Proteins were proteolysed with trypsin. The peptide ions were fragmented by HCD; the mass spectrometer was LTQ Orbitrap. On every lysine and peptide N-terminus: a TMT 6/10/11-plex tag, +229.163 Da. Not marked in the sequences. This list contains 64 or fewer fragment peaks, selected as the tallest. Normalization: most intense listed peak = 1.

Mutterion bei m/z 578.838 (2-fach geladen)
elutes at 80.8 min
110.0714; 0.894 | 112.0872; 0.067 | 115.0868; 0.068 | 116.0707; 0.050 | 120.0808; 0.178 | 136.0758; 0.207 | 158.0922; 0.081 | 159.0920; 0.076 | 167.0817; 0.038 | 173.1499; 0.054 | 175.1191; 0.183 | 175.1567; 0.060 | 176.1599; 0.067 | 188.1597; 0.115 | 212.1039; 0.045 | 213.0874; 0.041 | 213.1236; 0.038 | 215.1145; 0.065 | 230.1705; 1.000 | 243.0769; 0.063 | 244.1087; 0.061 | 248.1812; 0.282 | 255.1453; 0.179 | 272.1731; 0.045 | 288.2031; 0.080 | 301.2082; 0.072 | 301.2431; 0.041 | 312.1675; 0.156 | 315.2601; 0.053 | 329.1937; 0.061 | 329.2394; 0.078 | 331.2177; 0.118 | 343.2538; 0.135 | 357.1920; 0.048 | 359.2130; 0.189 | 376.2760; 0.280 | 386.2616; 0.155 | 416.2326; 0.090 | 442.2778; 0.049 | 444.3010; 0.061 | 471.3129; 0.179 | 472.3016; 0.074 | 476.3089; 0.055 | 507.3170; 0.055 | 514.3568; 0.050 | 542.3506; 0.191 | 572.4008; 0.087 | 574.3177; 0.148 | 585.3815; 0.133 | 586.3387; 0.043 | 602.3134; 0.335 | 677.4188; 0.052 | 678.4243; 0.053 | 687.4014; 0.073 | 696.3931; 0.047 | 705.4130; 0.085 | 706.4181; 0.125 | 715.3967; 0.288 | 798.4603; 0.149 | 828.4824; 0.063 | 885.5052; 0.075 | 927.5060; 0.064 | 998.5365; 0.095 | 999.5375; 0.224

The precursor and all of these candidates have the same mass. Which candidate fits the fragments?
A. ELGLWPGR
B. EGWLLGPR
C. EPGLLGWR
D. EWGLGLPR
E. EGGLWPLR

B

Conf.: almost certain, 99%
Assignments:
230.1705 → cleaved tag
602.3134 → b3
715.3967 → b4
359.2130 → b1
175.1191 → y1
255.1453 → y2-NH3
312.1675 → y3-NH3
798.4603 → y7
574.3177 → a3
331.2177 → a1
416.2326 → b2
158.0922 → y1-NH3
159.0920 → immonium W
885.5052 → b6
687.4014 → a4
112.0872 → immonium R-NH3
828.4824 → b5
329.1937 → y3
442.2778 → y4
357.1920 → int(GWL)
272.1731 → y2